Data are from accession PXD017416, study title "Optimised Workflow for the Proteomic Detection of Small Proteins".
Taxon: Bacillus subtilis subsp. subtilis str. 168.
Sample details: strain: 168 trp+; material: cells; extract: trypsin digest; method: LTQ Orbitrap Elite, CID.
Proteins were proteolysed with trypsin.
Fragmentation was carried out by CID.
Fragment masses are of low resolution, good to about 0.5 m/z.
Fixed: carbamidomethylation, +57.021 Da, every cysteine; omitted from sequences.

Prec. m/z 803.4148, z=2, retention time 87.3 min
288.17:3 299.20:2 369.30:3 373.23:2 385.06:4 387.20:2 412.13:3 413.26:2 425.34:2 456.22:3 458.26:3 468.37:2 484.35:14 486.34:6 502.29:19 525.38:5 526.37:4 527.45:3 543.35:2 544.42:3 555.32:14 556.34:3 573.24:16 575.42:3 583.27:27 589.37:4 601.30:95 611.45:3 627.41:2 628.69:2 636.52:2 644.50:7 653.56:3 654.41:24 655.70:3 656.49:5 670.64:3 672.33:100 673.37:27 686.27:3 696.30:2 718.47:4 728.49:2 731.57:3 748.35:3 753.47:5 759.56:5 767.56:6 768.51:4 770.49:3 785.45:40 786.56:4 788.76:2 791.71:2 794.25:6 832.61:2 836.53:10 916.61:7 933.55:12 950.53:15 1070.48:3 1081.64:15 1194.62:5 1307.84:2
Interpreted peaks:
673.37  y7
836.53  y8 +Y
950.53  y9 +N
1081.64  y10 +M
1194.62  y11 +L
1307.84  y12 +L
654.41  y12^2
718.47  y13^2 +Q
299.20  b3 +AVQ
525.38  b5 +LL
656.49  b6 +M
770.49  b7 +N
933.55  b8 +Y
373.23  y4-17
753.47  b7-17
916.61  b8-17
Call: AVQLLMNYPADSAGR
Posterior probability: 90%
Modified residues: none
Elemental formula: C69H112N20O22S
Precursor mass error: +10.6 ppm
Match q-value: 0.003
Residues the ladder does not order: A1-V2, P9-R15